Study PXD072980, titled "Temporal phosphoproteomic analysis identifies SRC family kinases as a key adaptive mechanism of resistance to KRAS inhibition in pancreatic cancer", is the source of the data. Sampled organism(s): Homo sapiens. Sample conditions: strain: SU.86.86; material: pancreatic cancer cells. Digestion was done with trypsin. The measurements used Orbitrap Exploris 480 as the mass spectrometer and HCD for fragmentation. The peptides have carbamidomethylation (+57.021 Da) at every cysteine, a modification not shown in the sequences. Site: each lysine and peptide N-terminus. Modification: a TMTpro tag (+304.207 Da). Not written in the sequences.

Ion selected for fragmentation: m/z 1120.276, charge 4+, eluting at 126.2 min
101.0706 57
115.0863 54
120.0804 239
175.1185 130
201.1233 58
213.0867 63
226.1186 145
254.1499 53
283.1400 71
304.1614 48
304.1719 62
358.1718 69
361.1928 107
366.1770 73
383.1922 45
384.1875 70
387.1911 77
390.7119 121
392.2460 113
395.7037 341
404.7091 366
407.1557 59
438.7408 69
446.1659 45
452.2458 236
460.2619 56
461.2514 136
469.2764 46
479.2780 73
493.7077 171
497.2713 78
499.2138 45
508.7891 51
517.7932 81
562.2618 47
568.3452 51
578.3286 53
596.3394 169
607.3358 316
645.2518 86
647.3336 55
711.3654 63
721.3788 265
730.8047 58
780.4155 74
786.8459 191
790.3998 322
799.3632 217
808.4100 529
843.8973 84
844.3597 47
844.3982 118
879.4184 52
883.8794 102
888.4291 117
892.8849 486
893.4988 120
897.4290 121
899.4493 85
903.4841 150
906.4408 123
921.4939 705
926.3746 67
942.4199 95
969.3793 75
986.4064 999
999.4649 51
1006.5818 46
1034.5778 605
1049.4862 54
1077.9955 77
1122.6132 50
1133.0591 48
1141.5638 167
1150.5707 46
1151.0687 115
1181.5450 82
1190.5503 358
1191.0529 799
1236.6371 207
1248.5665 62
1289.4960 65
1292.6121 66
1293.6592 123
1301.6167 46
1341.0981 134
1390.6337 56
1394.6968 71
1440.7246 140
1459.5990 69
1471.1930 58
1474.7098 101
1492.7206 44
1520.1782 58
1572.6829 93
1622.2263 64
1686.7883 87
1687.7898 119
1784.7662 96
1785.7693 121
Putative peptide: SSQNSLLSDGFGSNVGEDPQGTLVPDLGLGMDGPY(+79.97)ERER - 99%
Chemical formula: C180[13C]7H295N50[15N]2O71PS
Cleavages seen: 25 of 38
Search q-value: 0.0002
Source protein: Tensin-3 (TNS3, Q68CZ2)
Residues: 515-553
Protein's organism: Homo sapiens
Precursor neutral mass: 4477.075 Da
Residues whose order the peaks leave open: S8-D9, G12-N14, G16-D18, P19-Q20, T22-L23, G28-L29, G30-D32, G33-E36
Explained peaks: 101.0706 Q immonium, 120.0804 F immonium, 175.1185 y(1), 201.1233 internal SL, 213.0867 internal DP, 226.1186 internal PQ, 283.1400 internal PQG, 304.1614 y(2), 358.1718 internal GSNV, 383.1922 internal PDLG, 384.1875 internal PQGT, 392.2460 b(1), 407.1557 internal SDGF, 460.2619 y(3), 479.2780 b(2), 493.7077 y(7)(2+), 497.2713 internal PQGTL, 596.3394 internal PQGTLV, 607.3358 b(3), 645.2518 y(10)(2+), 721.3788 b(4), 780.4155 a(5), 786.8459 y(13)(2+), 790.3998 b(5)-H2O, 808.4100 b(5), 844.3597 y(14)(2+), 883.8794 y(15)-H2O(2+), 892.8849 y(15)(2+), 893.4988 a(6), 903.4841 b(6)-H2O, 921.4939 b(6), 942.4199 y(16)(2+), 969.3793 y(7)-NH3, 986.4064 y(7), 1006.5818 a(7), 1034.5778 b(7), 1049.4862 y(18)(2+), 1077.9955 y(19)(2+), 1181.5450 y(21)-H2O(2+), 1190.5503 y(21)(2+), 1191.0529 y(21)(2+) iso1, 1236.6371 b(9), 1289.4960 y(10), 1293.6592 b(10), 1341.0981 y(24)(2+), 1390.6337 y(25)(2+), 1440.7246 b(11), 1459.5990 y(12), 1572.6829 y(13), 1784.7662 y(15), 1785.7693 y(15) iso1